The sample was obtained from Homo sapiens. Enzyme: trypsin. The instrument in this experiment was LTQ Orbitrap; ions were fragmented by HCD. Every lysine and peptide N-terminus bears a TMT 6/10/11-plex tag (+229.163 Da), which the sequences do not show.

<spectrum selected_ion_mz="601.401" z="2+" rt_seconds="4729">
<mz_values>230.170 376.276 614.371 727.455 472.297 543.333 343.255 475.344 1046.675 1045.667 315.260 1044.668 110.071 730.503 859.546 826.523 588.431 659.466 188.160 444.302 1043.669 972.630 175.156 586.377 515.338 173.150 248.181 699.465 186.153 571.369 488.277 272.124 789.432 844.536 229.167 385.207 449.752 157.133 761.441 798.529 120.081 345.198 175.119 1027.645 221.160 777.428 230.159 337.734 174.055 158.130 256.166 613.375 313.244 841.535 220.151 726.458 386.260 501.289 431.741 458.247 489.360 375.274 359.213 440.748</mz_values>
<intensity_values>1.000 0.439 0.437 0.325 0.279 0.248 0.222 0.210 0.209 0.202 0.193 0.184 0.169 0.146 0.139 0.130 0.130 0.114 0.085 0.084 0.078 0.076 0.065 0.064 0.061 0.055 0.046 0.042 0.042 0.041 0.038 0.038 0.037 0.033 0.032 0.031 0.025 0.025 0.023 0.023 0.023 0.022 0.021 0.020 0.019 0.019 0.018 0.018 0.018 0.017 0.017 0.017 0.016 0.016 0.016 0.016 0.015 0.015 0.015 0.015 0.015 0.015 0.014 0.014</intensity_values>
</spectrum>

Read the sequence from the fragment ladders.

The 2+ precursor ion, m/z 601.401, has neutral mass 1200.787 Da.

We read the y series from the C-terminus, starting from water plus a proton (19.018):
y1 376.276: +357.258 = K(+229.16)
y2 475.344: +99.068 = V
y3 588.431: +113.087 = L/I
y4 659.466: +71.035 = A
y5 730.503: +71.037 = A
y6 859.546: +129.043 = E
MH+ exceeds the last y ion by 342.25, corresponding to L/I with the terminal +229.16

b series read N-terminus first; origin at a proton (1.007):
b1 343.255: +342.248 = L/I with the terminal +229.16
b2 472.297: +129.042 = E
b3 543.333: +71.036 = A
b4 614.371: +71.038 = A
b5 727.455: +113.084 = L/I
b6 826.523: +99.068 = V
The last b ion falls 357.26 short of MH+ minus water, which corresponds to K(+229.16)

The matched sequence, LEAALVK, has a theoretical mass of 1200.785 Da. Note that the steps do not separate L from I.

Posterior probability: 0.99
Fragment annotation: 230.170 is whole tag | 376.276 is y1 | 614.371 is b4 | 727.455 is b5 | 472.297 is b2 | 543.333 is b3 | 343.255 is b1 | 475.344 is y2 | 315.260 is a1 | 730.503 is y5 | 859.546 is y6 | 826.523 is b6 | 588.431 is y3 | 659.466 is y4 | 444.302 is a2 | 586.377 is a4 | 515.338 is a3 | 699.465 is a5 | 272.124 is EAA internal | 385.207 is EAAL internal | 798.529 is a6 | 256.166 is AAL internal | 841.535 is y6-H2O